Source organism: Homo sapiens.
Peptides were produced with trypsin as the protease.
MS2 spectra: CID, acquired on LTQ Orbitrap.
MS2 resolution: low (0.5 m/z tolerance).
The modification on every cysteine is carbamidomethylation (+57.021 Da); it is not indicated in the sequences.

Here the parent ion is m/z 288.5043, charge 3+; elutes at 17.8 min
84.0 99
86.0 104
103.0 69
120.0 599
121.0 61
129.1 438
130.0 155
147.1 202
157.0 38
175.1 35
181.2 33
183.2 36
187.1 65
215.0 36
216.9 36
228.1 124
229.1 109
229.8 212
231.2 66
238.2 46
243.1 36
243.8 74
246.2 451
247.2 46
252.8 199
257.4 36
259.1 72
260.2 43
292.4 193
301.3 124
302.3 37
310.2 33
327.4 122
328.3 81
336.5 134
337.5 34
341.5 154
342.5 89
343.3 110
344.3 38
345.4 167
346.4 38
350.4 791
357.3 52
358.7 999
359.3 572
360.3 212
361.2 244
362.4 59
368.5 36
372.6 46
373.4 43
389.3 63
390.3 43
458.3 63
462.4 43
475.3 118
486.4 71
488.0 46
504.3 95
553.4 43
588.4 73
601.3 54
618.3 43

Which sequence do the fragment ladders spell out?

Precursor record: m/z 288.5043 | charge 3+ | neutral mass 862.491 Da.

Take water plus a proton (19.018) as the start and read the y series from the C-terminus:
y1 147.1: +128.1 = K/Q
y2 246.2: +99.1 = V
y3 360.3: +114.1 = N
y4 475.3: +115.0 = D
y5 588.4: +113.1 = L/I
Remainder from the last y ion to MH+: 275.1 = a gap that could be C(+57.02) + D, or F + K/Q, or K/Q + M(+15.99)

b series, reading in from the N-terminus, initial value a proton (1.007):
b? 389.3: +388.3 = a stretch that the mass alone does not identify
b? 504.3: +115.0 = D
b? 618.3: +114.0 = N
End of the b ladder to MH+ - H2O: 227.2 = a gap that could be A + R, or K/Q + V, or L/I + N

Combined: [275.1]LDNV(K/Q). These steps give only the mass of each gap. Read L as L or I.

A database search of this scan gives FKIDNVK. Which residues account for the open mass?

- FK: calculated 275.163, observed 275.1
Its calculated mass is 862.491 Da, and the precursor gives 862.491.

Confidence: 99%
Assignments: 147.1 y1; 246.2 y2; 360.3 y3; 475.3 y4; 238.2 y4^2; 588.4 y5; 358.7 y6^2; 389.3 b3; 504.3 b4; 252.8 b4^2; 618.3 b5; 129.1 y1-H2O; 361.2 a3; 86.0 immonium L/I; 120.0 immonium F